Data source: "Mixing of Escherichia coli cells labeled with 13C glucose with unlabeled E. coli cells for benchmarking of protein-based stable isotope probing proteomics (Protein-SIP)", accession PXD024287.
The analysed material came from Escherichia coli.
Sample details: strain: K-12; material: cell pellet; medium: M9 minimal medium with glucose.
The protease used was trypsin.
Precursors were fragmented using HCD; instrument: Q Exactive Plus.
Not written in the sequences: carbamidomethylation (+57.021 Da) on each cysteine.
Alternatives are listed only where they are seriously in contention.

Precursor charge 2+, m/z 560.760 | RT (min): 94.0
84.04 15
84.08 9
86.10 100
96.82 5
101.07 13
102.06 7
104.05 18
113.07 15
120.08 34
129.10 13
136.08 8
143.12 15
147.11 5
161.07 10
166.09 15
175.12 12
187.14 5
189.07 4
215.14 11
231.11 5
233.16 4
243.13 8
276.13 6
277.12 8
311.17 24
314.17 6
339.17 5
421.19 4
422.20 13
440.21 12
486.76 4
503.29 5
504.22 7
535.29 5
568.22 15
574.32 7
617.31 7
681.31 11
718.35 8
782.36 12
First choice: (pyro)-QGGITLM(ox)MDR
Confidence: 0.70
Lower-ranked matches: (pyro)-QGGITLMM(ox)DR (0.25)
Localization is not certain.
Source protein: Ketol-acid reductoisomerase (NADP(+)) (ilvC, P58256)
Residues: 267-276
Organism: Escherichia coli
Observed mass: 1119.505 Da
Peak labels for the first candidate: immonium L/I 86.10, a4 311.17, immonium M 104.05, a1 84.04, y4 568.22, immonium Q 101.07, b5-18 422.20, b5 440.21, y1 175.12, y6 782.36, y5 681.31, int. IT 215.14, y4-64 504.22, y5-64 617.31, b6-18 535.29, int. IT-28 187.14, b4 339.17, y3 421.19